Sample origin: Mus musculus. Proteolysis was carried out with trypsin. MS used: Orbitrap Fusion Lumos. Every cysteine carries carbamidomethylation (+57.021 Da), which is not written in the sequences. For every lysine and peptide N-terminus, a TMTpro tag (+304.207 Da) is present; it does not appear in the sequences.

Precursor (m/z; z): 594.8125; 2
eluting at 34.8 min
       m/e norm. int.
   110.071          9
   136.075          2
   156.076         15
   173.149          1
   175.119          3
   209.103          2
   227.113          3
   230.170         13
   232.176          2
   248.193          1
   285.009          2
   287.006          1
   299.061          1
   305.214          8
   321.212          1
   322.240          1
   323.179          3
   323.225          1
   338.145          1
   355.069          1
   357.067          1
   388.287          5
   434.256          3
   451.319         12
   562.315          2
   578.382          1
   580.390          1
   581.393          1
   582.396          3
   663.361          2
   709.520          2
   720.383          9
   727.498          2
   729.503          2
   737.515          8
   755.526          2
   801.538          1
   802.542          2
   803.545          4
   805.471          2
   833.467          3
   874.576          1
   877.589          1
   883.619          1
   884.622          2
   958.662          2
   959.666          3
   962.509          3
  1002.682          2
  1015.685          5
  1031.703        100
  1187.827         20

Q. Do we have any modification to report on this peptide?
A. Negative.

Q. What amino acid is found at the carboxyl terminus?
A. Histidine, i.e. H.

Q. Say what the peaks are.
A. y1 (156.08); y2 (227.11); b1 (434.26); b2 (562.32); b3 (663.36); b4 (720.38); b5 (833.47); b6 (962.51); y2-H2O (209.10); y3-H2O (338.15); a5 (805.47); immonium H (110.07); intact tag (305.21)

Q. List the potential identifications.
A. {"EQTGLEAH": "confident, 99%"}

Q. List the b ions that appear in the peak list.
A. b1, b2, b3, b4, b5 and b6.

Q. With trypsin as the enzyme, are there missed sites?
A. None were missed.

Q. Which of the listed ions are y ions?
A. y1 and y2.